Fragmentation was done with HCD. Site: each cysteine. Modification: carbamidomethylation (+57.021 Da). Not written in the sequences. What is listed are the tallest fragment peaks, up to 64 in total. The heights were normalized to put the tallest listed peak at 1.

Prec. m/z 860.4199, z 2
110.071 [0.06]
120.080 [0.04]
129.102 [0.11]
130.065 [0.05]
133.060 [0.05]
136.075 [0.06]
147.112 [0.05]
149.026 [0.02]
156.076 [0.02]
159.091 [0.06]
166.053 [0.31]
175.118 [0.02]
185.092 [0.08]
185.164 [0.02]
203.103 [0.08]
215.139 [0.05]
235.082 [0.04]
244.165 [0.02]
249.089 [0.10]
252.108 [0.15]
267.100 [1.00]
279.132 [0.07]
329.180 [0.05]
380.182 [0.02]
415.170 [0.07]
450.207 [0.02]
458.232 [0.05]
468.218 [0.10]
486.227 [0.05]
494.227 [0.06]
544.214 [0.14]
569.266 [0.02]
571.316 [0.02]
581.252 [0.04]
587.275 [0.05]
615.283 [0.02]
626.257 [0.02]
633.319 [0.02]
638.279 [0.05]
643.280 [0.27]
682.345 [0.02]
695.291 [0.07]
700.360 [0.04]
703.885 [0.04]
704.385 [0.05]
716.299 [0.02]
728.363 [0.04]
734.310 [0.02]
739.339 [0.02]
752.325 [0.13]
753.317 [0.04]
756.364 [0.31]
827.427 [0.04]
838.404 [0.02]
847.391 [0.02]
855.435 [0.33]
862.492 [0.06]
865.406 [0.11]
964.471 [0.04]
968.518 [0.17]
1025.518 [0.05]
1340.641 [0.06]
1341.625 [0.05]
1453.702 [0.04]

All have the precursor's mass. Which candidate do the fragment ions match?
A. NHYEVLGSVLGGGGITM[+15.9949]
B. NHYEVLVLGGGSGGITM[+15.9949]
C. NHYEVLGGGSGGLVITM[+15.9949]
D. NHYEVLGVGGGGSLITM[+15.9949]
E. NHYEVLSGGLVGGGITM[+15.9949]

B, that is, NHYEVLVLGGGSGGITM[+15.9949]. The counts of b and y ions that match are 11 for A, 18 for B, 10 for C, 10 for D and 11 for E.

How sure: 99%
Fragment ions: 166.053 y1, 267.100 y2, 380.182 y3, 494.227 y5, 581.252 y6, 638.279 y7, 695.291 y8, 752.325 y9, 865.406 y10, 964.471 y11, 252.108 b2, 415.170 b3, 544.214 b4, 643.280 b5, 756.364 b6, 855.435 b7, 968.518 b8, 1340.641 b14, 203.103 y2-CH4SO, 249.089 y2-H2O, 734.310 y9-H2O, 847.391 y10-H2O, 235.082 b2-NH3, 626.257 b5-NH3, 739.339 b6-NH3, 838.404 b7-NH3, 633.319 b13-H2O^2+, 615.283 a5, 215.139 IT internal, 329.180 GGIT internal, 110.071 imm(H), 136.075 imm(Y)